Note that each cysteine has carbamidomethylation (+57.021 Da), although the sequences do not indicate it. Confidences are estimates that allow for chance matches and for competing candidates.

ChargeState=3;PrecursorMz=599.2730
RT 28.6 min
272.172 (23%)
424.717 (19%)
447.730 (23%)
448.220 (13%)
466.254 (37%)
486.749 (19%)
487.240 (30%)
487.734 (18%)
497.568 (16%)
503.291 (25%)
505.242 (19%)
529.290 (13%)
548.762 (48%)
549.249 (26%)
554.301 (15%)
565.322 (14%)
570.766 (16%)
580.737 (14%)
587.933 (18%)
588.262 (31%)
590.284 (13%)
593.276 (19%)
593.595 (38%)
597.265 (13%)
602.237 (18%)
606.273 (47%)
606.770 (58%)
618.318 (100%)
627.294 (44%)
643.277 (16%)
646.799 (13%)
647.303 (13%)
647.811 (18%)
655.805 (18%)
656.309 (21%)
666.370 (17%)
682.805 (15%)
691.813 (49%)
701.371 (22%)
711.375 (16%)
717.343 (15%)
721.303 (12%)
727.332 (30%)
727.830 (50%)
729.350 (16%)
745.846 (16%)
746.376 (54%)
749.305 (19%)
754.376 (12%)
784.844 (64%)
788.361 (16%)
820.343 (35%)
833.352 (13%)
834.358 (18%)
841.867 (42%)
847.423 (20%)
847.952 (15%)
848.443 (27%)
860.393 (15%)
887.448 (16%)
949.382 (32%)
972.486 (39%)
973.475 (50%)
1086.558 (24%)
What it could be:
* LNDAEGGHDWFHIER | secure, 99%
Molecular formula: C79H110N24O25
Calculated mass: 1794.8074 Da
Explained intensity: 25%
Bonds covered: 8 of 14
Precursor neutral mass: 1794.797 Da
Order not shown by the fragments: G6-D9, H12-R15
Labelled peaks:
- y4, 554.30
- parent-H2O+++, 593.28
- parent-NH3+++, 593.60
- y10++, 627.29
- y11-H2O++, 682.81
- y11++, 691.81
- y5, 701.37
- y12++, 727.33
- y12++ M+1, 727.83
- y13++, 784.84
- y14-NH3++, 833.35
- y14++, 841.87
- y6, 887.45

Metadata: Derived from Flavobacterium sp. F52. The enzyme used for digestion was trypsin. Spectrometer: Orbitrap Fusion.